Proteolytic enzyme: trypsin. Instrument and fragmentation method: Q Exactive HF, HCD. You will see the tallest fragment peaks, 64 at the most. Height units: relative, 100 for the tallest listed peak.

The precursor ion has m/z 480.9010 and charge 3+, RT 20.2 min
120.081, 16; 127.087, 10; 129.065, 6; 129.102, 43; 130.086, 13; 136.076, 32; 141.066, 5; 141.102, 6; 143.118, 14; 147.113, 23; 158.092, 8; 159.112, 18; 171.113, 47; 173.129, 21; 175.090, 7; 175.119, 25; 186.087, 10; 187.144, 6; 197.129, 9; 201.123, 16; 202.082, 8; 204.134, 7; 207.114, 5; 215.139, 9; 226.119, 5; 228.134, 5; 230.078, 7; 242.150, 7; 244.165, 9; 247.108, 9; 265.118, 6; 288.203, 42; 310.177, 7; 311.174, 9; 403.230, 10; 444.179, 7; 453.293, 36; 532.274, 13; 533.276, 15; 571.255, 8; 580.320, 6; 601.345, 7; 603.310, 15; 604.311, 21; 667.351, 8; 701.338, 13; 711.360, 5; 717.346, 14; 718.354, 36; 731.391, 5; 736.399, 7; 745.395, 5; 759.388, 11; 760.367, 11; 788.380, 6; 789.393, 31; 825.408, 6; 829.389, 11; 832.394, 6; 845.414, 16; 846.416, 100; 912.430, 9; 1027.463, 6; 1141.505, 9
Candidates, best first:
1. LSVNDSNMNYKR 99%
Modifications: none; Monoisotopic mass: 1439.6827 Da; Mass error: -1.1 ppm; Matched intensity: 16%; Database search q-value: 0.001; Precursor neutral mass: 1439.681 Da
Fragment annotation: 136.076 = imm. Y, 175.119 = y1, 173.129 = a2, 201.123 = b2, 1141.505 = y9, 912.430 = y7, 571.255 = y9²⁺, 158.092 = y1-NH3, 825.408 = y6, 1027.463 = y8, 580.320 = y4, 711.360 = y5